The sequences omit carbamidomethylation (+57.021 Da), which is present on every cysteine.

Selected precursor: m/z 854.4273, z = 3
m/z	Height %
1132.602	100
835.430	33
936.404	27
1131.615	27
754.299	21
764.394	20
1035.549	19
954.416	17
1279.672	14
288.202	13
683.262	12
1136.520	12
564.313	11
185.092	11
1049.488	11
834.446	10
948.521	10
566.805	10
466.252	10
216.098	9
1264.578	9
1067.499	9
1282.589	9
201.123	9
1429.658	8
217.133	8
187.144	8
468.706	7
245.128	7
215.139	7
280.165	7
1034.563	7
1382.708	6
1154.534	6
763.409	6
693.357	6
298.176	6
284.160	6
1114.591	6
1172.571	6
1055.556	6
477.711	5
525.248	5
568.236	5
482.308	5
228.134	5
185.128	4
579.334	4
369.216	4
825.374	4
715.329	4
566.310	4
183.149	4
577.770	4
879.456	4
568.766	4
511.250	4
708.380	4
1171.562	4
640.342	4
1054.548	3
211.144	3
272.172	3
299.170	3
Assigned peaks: internal PS = 185.09, internal IA = 185.13, internal TL-CO = 187.14, internal VT = 201.12, internal TL = 215.14, internal SQ = 216.10, internal FP-CO = 217.13, internal FP = 245.13, internal PSI-H2O = 280.17, y(2) = 288.20, internal PSI = 298.18, internal PSIA = 369.22, y(8)-NH3^2+ = 466.25, b(9)-H2O^2+ = 468.71, b(9)^2+ = 477.71, b(10)-H2O^2+ = 525.25, y(4) = 564.31, y(10)^2+ = 566.81, b(5) = 568.24, b(11)-H2O^2+ = 568.77, b(11)^2+ = 577.77, y(11)^2+ = 640.34, b(6) = 683.26, y(5) = 693.36, b(13)^2+ = 715.33, b(7) = 754.30, y(6) = 764.39, y(7) = 835.43, b(9)-H2O = 936.40, y(8) = 948.52, b(9) = 954.42, y(9) = 1035.55, b(10)-H2O = 1049.49, b(10) = 1067.50, y(10)-H2O = 1114.59, y(10) = 1132.60, b(11)-H2O = 1136.52, b(11) = 1154.53, b(12)-H2O = 1264.58, y(11) = 1279.67, b(12) = 1282.59, b(13) = 1429.66
Candidate peptides: {"DSVEHDAVTLSQFPSIAAQ(+0.98)FELR": "99%"}
Modifications: deamidation on Q19 | Formula: C113H173N29O39 | Calculated monoisotopic mass: 2560.2445 Da | Error: +6.1 ppm | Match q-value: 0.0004 | From protein: Probable butyrate kinase (buk, B5Y8N2) | Neutral mass: 2560.260 Da | Residues whose order the peaks leave open: D1-H5, V8-T9, F20-E21, L22-R23

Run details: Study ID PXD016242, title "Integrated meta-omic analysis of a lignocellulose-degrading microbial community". For digestion, trypsin was used. Tandem mass spectra were obtained on Q Exactive by means of HCD fragmentation.